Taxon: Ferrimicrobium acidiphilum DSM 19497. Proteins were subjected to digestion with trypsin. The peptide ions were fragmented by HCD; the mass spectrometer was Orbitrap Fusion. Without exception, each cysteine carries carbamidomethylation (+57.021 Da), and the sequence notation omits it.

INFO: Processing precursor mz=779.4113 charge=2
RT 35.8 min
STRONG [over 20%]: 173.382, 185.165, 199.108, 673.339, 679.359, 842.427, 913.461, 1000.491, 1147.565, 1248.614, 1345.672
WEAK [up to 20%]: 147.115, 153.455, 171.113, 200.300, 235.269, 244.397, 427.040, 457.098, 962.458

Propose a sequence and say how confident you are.
VLPTFSAYSSSALSK [firm, 99%]

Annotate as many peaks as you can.
y1 (147.12), y7 (679.36), y8 (842.43), y9 (913.46), y10 (1000.49), y11 (1147.57), y12 (1248.61), y13 (1345.67), y13^2 (673.34), a2 (185.17), internal PT-CO (171.11), internal PT (199.11)

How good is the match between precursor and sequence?
m/z calculated: 779.4116. Resulting error: -0.4 ppm.